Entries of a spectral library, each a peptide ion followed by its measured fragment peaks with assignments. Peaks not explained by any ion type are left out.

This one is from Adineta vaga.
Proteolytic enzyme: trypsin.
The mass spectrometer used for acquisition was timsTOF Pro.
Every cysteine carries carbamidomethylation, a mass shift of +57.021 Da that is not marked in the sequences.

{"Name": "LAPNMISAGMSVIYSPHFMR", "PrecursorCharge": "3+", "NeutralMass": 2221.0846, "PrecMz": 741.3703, "ms2": {"300.192": [0.058, "internal SVI"],"343.146": [0.438, "internal PNM"],"344.176": [0.079, "y5²⁺"],"347.139": [0.047, "internal SAGM"],"359.173": [0.104, "internal NMI"],"387.691": [0.112, "y6²⁺"],"414.183": [0.065, "internal APNM"],"446.208": [0.043, "internal NMIS"],"453.228": [0.068, "y3"],"456.226": [0.223, "internal PNMI"],"460.223": [0.040, "y7-H2O²⁺"],"469.224": [0.099, "y7²⁺"],"525.766": [0.194, "y8²⁺"],"543.256": [0.071, "internal PNMIS"],"590.287": [0.135, "y4"],"612.355": [0.075, "a6"],"614.299": [0.064, "internal PNMISA"],"618.817": [0.139, "y10²⁺"],"640.345": [0.147, "b6"],"670.311": [0.054, "y5-NH3"],"679.996": [0.609, "y18³⁺"],"687.339": [0.867, "y5"],"703.679": [0.044, "y19³⁺"],"712.842": [0.216, "y12²⁺"],"748.365": [0.130, "y13²⁺"],"774.370": [1.000, "y6"],"783.376": [0.069, "y14-NH3²⁺"],"791.878": [0.500, "y14²⁺"],"848.424": [0.252, "y15²⁺"],"913.939": [0.090, "y16²⁺"],"914.441": [0.121, "y16²⁺ isotope"],"937.434": [0.970, "y7"],"970.963": [0.145, "y17²⁺"],"1019.490": [0.260, "y18²⁺"],"1050.517": [0.586, "y8"],"1055.506": [0.043, "b11-H2O"],"1149.590": [0.137, "y9"],"1236.617": [0.171, "y10"]}}
Confidence: 99%

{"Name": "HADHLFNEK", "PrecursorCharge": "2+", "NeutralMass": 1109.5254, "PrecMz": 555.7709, "ms2": {"276.156": [0.191, "y2"],"366.177": [0.183, "internal DHL"],"373.170": [0.154, "y3-NH3"],"390.206": [0.135, "y3"],"418.202": [0.473, "b7²⁺"],"433.192": [0.261, "a4"],"461.189": [0.513, "b4"],"478.242": [0.127, "y8-H2O²⁺"],"513.244": [0.271, "internal DHLF"],"537.261": [0.261, "y4"],"546.765": [0.195, "precursor-H2O²⁺"],"547.254": [0.373, "precursor-NH3²⁺"],"574.275": [0.591, "b5"],"650.349": [0.578, "y5"],"721.347": [0.372, "b6"],"787.409": [0.428, "y6"],"817.380": [0.299, "b7-H2O"],"885.411": [1.000, "y7-NH3"],"902.444": [0.423, "y7"],"973.471": [0.300, "y8"]}}
Confidence: 99%